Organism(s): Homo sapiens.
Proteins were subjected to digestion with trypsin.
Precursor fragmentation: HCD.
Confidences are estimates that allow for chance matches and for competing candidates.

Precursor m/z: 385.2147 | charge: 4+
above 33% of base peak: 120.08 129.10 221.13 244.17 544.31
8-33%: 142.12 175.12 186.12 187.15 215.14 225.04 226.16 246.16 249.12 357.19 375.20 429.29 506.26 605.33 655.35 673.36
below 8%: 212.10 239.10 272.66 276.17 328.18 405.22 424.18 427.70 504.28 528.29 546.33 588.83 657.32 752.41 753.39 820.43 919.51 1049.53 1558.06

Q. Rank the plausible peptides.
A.
* LTFKEVFEN(deam)GKPK	almost certain, 99%

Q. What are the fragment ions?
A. 120.08 = immonium F, 129.10 = y1-H2O, 244.17 = y2, 544.31 = y5, 221.13 = int(TF-CO), 673.36 = y6, 429.29 = y4, 215.14 = y4(2+), 187.15 = a2, 226.16 = y2-H2O, 186.12 = int(GK), 655.35 = y6-H2O, 249.12 = int(TF), 506.26 = int(TFKE), 328.18 = y6-H2O(2+), 588.83 = y10(2+), 820.43 = y7, 405.22 = int(FKE), 272.66 = y5(2+), 276.17 = int(FK)

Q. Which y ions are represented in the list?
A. y2, y4, y5, y6, y7 and y10.

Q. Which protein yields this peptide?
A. Serine/threonine-protein phosphatase 2B catalytic subunit gamma isoform (PPP3CC, P48454), residues 26 to 38.

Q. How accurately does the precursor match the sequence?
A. The calculated m/z comes out at 385.2120, for an error of +7.1 ppm.

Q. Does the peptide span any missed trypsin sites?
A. Cleavage was missed after K4, for a total of 1.